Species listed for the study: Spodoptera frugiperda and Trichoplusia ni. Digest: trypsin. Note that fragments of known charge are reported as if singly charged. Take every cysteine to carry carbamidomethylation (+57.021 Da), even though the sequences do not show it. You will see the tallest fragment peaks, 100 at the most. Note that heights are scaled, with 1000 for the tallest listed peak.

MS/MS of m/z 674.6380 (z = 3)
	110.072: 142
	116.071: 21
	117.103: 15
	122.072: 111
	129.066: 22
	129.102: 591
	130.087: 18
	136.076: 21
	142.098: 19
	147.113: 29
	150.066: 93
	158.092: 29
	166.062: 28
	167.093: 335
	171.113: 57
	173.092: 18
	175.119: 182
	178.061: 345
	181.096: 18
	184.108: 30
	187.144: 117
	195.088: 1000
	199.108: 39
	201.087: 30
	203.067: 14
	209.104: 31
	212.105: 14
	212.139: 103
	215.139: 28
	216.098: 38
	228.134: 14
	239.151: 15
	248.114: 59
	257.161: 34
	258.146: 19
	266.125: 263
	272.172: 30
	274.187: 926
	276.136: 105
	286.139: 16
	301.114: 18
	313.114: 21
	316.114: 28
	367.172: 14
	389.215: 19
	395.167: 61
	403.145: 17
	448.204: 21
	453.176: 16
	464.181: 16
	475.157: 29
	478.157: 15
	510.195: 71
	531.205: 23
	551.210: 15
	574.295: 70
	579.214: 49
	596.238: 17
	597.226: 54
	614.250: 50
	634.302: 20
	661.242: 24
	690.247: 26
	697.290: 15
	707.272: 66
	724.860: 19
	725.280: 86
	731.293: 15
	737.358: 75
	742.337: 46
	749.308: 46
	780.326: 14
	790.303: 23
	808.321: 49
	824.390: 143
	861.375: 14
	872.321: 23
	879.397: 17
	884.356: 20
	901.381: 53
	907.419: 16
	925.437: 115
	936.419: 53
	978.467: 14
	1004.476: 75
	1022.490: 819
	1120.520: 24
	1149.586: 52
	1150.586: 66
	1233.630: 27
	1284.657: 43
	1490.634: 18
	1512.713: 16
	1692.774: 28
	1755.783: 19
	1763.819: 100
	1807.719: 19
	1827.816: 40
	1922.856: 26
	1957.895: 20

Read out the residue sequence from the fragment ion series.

The precursor is at m/z 674.6380, its charge is 3+, and its neutral mass is 2020.892 Da.

Starting from water plus a proton (19.018), the y series reads from the C-terminus:
y1 175.119: +156.101 = R
y2 274.187: +99.068 = V
y3 389.215: +115.028 = D
y5 574.295: +185.080 = a gap, perhaps A + N, or G + Q
y6 737.358: +163.063 = Y
y7 824.390: +87.032 = S
y8 925.437: +101.047 = T
y9 1022.490: +97.053 = P
y10 1150.586: +128.096 = K
y 1512.713: +362.127 = unidentified residues
y 1827.816: +315.103 = a gap, perhaps E + W
MH+ exceeds the last y ion by 194.08, corresponding to a gap, perhaps G + H

b ions, from the N-terminus, starting at a proton (1.007):
b2 195.088: +194.081 = a gap, perhaps G + H
b3 266.125: +71.037 = A
b4 395.167: +129.042 = E
b5 510.195: +115.028 = D
b6 597.226: +87.031 = S
b7 725.280: +128.054 = Q
b8 872.321: +147.041 = M(+15.99)

Combined: {194.081}AEDSQM[Oxidation]KPTSY{185.080}DVR. These steps give only the mass of each gap.

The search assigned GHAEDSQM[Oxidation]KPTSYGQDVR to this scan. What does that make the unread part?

- GH: calculated 194.080, observed 194.081
- GQ: calculated 185.080, observed 185.080
Calculated mass 2020.891 Da; observed 2020.892 Da.

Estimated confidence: secure, 99%
Identified fragments: {"110.072": "immonium H", "136.076": "immonium Y", "158.092": "y1-NH3", "167.093": "a2", "171.113": "internal PT-CO", "173.092": "internal AE-CO", "175.119": "y1", "181.096": "internal PT-H2O", "195.088": "b2", "199.108": "internal PT", "201.087": "internal AE", "203.067": "internal DS", "209.104": "internal HA", "216.098": "internal SQ", "248.114": "b3-H2O", "257.161": "y2-NH3", "266.125": "b3", "274.187": "y2", "276.136": "internal M[Oxidation]K", "286.139": "internal PTS", "301.114": "internal GQD", "316.114": "internal AED", "367.172": "a4", "389.215": "y3", "395.167": "b4", "403.145": "internal AEDS", "453.176": "internal HAED", "464.181": "internal YGQD", "478.157": "internal DSQM[Oxidation]", "510.195": "b5", "574.295": "y5", "579.214": "b6-H2O", "597.226": "b6", "697.290": "a7", "707.272": "b7-H2O", "725.280": "b7", "737.358": "y6", "808.321": "b8-CH4SO", "824.390": "y7", "872.321": "b8", "907.419": "y8-H2O", "925.437": "y8", "936.419": "b9-CH4SO", "1004.476": "y9-H2O", "1022.490": "y9", "1150.586": "y10", "1233.630": "y11-CH4SO", "1512.713": "y13", "1692.774": "y15-CH4SO", "1763.819": "y16-CH4SO", "1827.816": "y16"}